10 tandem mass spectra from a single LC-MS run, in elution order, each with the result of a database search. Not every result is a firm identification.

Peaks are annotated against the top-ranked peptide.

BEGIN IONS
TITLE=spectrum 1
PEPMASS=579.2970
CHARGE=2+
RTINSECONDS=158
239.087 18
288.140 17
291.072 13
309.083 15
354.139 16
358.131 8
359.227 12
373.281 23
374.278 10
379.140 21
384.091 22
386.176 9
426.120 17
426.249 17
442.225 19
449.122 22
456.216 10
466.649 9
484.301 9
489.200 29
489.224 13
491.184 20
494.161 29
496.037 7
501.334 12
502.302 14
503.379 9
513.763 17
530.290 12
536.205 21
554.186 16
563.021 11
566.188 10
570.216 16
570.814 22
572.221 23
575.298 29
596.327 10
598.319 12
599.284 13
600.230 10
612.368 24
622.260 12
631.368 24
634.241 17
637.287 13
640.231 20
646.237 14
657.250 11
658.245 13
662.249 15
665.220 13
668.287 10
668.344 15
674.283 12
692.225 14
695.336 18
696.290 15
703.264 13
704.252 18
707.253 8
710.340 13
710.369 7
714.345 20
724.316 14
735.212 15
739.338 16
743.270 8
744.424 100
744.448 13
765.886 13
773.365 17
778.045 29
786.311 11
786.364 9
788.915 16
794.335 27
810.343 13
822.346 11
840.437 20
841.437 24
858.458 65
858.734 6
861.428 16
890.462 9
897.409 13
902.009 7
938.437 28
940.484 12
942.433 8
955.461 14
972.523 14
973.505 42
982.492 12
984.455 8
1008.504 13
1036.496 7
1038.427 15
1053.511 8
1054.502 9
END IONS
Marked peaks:
- 373.281: y3 +IIK
- 501.334: y4 +Q
- 744.424: y6 +NE
- 858.458: y7 +N
- 972.523: y8 +N
- 657.250: b6
- 484.301: y4-NH3
- 612.368: y5-H2O
- 840.437: y7-H2O
- 841.437: y7-NH3
- 955.461: y8-NH3
- 513.763: y9-NH3++
- 640.231: b6-NH3
Best match: NANNNEQIIK
Estimated confidence: secure

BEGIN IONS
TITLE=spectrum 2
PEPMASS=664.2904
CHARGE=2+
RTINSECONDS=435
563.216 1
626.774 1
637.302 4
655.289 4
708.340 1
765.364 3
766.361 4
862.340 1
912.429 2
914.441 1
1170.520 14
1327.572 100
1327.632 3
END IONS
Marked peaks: nothing assigned
Best match: no reliable match

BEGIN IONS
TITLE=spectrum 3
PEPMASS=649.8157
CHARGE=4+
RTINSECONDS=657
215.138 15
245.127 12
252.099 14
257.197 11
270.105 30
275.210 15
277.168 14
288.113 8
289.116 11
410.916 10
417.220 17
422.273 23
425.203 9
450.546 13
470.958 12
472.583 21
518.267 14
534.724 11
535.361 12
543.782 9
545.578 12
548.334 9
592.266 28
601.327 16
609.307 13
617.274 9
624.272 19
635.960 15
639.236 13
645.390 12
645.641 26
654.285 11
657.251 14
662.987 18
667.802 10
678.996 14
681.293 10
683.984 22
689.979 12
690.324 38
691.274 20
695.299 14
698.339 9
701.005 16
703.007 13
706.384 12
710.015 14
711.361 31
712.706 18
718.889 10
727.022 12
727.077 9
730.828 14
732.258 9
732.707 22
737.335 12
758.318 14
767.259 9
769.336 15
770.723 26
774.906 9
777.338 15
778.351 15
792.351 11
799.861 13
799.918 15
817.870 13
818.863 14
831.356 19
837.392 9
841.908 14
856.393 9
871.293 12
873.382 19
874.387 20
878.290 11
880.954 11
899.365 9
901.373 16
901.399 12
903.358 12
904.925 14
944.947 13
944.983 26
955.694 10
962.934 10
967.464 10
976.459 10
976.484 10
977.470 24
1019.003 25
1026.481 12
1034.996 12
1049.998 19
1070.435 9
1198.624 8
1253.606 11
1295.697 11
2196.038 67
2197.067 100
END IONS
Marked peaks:
- 275.210: y2 +KK
- 422.273: y3 +F
- 535.361: y4 +I
- 1198.624: y9
- 1295.697: y10 +P
- 976.484: y15++
- 1049.998: y16++ +F
- 2196.038: y17 +P
- 288.113: b3 +GTE
- 962.934: b16++
- 257.197: y2-H2O
- 967.464: y15-H2O++
- 270.105: b3-H2O
Best match: GTEIPFEM(ox)KDHPSFEYHIFKK
Estimated confidence: probable

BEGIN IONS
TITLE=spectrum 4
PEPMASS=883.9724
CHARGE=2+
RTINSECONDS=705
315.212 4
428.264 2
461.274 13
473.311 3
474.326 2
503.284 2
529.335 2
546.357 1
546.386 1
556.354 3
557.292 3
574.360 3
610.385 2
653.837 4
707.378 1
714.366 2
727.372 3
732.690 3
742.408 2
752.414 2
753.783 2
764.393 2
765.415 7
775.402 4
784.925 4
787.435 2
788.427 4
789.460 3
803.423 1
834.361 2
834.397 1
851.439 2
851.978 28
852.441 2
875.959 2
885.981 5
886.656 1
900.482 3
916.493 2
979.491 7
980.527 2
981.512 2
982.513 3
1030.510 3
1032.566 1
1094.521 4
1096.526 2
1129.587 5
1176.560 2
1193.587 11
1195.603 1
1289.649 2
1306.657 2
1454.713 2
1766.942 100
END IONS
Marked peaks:
- 473.311: y4
- 707.378: y6 +SM(ox)
- 764.393: y7 +G
- 851.439: y8 +S
- 979.491: y9 +Q
- 1094.521: y10 +D
- 1193.587: y11 +V
- 1306.657: y12 +I
- 653.837: y12++
- 727.372: y13++ +F
- 461.274: b4
- 574.360: b5 +I
- 916.493: b8 +VDQ
- 787.435: y8-CH4SO
- 834.397: y8-NH3
- 1176.560: y11-NH3
- 1289.649: y12-NH3
- 775.402: y14-NH3++
- 556.354: b5-H2O
- 1129.587: b11-H2O
- 546.357: a5
- 1766.942: precursor
- 852.441: y8 iso1
Best match: TVIFIVDQSGSM(ox)LGRK
Estimated confidence: secure

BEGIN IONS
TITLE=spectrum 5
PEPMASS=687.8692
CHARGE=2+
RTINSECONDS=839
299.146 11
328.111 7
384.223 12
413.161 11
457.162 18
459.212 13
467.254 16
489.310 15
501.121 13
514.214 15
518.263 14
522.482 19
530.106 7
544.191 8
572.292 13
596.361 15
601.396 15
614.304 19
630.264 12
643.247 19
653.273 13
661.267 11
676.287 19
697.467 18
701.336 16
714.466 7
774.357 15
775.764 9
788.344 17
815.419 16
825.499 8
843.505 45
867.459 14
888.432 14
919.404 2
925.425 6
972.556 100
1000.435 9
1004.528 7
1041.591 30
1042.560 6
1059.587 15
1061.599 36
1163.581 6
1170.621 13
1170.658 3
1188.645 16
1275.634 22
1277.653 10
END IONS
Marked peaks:
- 601.396: y5
- 714.466: y6 +L
- 843.505: y7 +E
- 972.556: y8 +E
- 1059.587: y9 +S
- 1188.645: y10 +E
- 661.267: b6
- 774.357: b7 +L
- 825.499: y7-H2O
- 1041.591: y9-H2O
- 1042.560: y9-NH3
- 1170.621: y10-H2O
- 514.214: b5-H2O
- 643.247: b6-H2O
Best match: VSESEELIELVK
Estimated confidence: secure

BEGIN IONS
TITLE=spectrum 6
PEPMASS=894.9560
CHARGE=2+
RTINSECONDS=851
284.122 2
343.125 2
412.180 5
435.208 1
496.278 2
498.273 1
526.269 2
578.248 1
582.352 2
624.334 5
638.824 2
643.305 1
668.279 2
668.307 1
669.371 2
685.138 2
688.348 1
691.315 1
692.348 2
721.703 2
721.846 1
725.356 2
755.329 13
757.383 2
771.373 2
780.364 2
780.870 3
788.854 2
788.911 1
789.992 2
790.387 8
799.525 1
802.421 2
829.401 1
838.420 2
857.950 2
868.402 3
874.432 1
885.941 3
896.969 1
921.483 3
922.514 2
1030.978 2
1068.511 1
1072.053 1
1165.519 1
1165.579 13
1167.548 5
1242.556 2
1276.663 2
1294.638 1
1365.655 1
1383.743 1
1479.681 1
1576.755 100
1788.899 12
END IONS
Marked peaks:
- 668.307: y6
- 755.329: y7 +S
- 868.402: y8 +L
- 1068.511: y10 +SL
- 1165.579: y11 +P
- 1479.681: y14 +DAQ
- 1576.755: y15 +P
- 838.420: y16++ +V
- 496.278: b5
- 624.334: b6 +Q
- 638.824: y12-NH3++
- 780.364: y15-NH3++
- 829.401: y16-H2O++
- 885.941: precursor-H2O++
- 1788.899: precursor
- 284.122: internal PDA
- 412.180: internal PDAQ
- 780.870: y15-NH3++ iso1
Best match: LVPDAQPSLLSSFSGDR
Estimated confidence: secure

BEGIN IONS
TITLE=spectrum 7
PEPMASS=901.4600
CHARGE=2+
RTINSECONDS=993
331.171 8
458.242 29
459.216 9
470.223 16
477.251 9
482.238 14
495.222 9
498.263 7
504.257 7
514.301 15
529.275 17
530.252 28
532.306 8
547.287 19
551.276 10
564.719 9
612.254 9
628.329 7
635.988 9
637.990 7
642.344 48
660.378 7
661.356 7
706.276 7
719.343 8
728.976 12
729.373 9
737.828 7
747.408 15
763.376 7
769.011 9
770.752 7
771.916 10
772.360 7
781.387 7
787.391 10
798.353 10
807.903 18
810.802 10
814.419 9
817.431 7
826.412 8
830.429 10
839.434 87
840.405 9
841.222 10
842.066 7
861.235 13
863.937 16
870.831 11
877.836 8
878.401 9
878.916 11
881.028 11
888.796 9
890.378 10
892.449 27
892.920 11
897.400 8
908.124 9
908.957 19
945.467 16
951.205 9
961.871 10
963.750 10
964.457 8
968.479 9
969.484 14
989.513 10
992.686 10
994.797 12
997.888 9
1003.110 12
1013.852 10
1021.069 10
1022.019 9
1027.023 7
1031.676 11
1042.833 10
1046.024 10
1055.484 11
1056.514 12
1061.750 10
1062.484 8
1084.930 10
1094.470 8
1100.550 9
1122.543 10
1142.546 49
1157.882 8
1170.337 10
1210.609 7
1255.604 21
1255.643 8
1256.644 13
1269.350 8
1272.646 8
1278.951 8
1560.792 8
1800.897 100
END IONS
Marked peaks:
- 482.238: y4
- 839.434: y7 +PFL
- 968.479: y8 +E
- 1142.546: y10 +SS
- 1255.643: y11 +L
- 628.329: y11++
- 1560.792: y14 +SFA
- 547.287: b5
- 660.378: b6 +L
- 747.408: b7 +S
- 772.360: y14-NH3++
- 458.242: b4-H2O
- 459.216: b4-NH3
- 529.275: b5-H2O
- 530.252: b5-NH3
- 945.467: b9-H2O
- 892.449: precursor-H2O++
Best match: QLSFALSSEPFLGSYR
Estimated confidence: probable

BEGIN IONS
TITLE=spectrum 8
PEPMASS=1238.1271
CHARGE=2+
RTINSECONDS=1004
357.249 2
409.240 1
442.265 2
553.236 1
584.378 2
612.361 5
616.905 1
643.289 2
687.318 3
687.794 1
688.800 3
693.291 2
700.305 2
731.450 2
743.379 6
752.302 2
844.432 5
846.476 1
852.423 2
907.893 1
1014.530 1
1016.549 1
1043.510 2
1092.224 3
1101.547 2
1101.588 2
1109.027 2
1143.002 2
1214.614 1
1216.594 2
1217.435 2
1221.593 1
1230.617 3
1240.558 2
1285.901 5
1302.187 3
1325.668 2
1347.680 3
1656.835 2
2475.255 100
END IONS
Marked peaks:
- 357.249: y3 +PLK
- 743.379: y6 +EQE
- 844.432: y7 +T
- 1014.530: y9 +GI
- 1101.588: y10 +S
- 612.361: b6
- 846.476: b8 +FS
Best match: LGITQVFSDNADLSGITEQEPLK
Estimated confidence: probable

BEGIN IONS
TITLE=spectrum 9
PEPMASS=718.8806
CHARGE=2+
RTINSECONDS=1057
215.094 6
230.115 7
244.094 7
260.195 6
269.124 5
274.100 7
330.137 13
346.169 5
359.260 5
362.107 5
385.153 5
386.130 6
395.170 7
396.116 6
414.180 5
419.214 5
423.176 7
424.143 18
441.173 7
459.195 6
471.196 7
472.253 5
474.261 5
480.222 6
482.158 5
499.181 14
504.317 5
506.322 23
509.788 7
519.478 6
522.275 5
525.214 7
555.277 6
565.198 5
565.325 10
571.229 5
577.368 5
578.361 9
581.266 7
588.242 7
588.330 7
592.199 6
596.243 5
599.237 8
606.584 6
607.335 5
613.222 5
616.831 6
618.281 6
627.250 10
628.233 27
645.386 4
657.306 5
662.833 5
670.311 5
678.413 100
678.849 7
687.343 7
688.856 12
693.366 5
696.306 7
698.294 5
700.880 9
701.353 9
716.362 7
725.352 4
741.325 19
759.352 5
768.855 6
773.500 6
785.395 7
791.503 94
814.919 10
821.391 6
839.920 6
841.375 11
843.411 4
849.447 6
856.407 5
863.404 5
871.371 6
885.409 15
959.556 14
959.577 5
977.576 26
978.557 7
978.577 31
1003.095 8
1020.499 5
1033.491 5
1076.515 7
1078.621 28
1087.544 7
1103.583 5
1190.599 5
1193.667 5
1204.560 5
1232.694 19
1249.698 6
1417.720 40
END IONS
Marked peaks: nothing assigned
Best match: no confident match

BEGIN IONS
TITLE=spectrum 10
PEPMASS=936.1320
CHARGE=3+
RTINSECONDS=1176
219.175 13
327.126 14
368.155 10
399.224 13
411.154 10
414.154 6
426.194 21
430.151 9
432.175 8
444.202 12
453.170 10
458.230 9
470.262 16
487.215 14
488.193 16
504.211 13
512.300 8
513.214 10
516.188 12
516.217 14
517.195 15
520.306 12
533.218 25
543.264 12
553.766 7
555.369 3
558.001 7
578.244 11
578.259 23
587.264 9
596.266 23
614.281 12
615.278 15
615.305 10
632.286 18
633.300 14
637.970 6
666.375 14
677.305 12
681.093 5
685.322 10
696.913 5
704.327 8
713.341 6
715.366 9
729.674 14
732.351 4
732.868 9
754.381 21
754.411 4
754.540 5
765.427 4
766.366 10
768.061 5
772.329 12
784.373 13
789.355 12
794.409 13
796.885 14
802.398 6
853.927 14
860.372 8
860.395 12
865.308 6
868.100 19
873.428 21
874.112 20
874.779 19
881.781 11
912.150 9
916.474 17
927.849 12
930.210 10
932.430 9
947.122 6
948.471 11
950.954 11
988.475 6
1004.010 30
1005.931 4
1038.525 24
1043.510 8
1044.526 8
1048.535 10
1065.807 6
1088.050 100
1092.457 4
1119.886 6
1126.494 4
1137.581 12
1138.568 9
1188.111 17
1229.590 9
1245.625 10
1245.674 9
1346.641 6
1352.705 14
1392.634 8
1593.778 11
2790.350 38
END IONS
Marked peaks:
- 1043.510: y9
- 1229.590: y10 +W
- 615.305: y10++
- 1392.634: y11 +Y
- 796.885: y13++ +SL
- 1038.525: y18++
- 1088.050: y19++ +V
- 1137.581: y20++ +V
- 1188.111: y21++ +T
- 1245.625: y22++ +D
- 432.175: b4
- 533.218: b5 +T
- 632.286: b6 +V
- 802.398: b8 +VA
- 414.154: b4-H2O
- 516.188: b5-NH3
- 614.281: b6-H2O
- 713.341: b7-H2O
- 784.373: b8-H2O
- 399.224: internal VALD
Best match: STQDTVVALDALSLYWIASHTTEER
Estimated confidence: probable

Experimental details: Cleaved with trypsin.